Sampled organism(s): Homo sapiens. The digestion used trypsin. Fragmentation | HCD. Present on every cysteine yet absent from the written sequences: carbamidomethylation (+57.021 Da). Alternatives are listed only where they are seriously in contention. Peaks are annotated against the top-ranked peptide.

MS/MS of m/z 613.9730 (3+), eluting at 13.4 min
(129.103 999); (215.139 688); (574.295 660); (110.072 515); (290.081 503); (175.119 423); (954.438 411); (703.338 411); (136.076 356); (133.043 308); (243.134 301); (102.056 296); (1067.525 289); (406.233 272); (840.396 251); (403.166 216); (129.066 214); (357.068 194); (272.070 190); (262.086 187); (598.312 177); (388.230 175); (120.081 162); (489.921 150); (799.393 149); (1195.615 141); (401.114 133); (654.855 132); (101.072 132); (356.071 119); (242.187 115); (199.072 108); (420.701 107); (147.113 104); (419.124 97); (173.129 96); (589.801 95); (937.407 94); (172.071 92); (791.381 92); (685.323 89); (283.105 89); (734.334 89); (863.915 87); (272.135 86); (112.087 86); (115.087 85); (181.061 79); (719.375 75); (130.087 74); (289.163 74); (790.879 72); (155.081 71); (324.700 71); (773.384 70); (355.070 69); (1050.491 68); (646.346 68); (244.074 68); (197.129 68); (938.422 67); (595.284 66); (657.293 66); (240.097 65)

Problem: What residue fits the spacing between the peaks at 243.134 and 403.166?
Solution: Peak-to-peak difference 160.032; matches cysteine (C) with carbamidomethylation, residue mass 160.031.

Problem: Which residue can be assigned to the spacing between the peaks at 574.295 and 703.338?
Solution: The residue matching the gap of 129.043 is glutamate (E), residue mass 129.043.

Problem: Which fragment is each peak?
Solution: {"imm(E)": 102.056, "imm(H)": 110.072, "imm(R-17)": 112.087, "imm(C(cam))": 133.043, "y1": 175.119, "a2": 215.139, "internal IK": 242.187, "b2": 243.134, "internal EC-28": 262.086, "internal EC-18": 272.070, "y2-17": 272.135, "y2": 289.163, "internal EC": 290.081, "y3": 388.230, "internal ECE-18": 401.114, "b3": 403.166, "internal ECE": 419.124, "y7^2": 420.701, "y5": 574.295, "y10-17^2": 589.801, "y10^2": 598.312, "y11-17^2": 646.346, "y11^2": 654.855, "y6-18": 685.323, "y6": 703.338, "y12^2": 719.375, "b6": 773.384, "y13-17^2": 790.879, "y13-17^2 13C": 791.381, "y13^2": 799.393, "y7": 840.396, "y14^2": 863.915, "y8-17": 937.407, "y8": 954.438, "y9-17": 1050.491, "y9": 1067.525, "y10": 1195.615}

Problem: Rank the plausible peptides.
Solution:
1) IECEIKINHEGEVNR: 99%

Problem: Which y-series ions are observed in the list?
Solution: y1, y2, y3, y5, y6, y7, y8, y9, y10, y11, y12, y13 and y14.

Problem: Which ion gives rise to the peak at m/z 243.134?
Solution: The ion at m/z 243.134 is b2, corresponding to the first 2 residues (IE), charge 1+.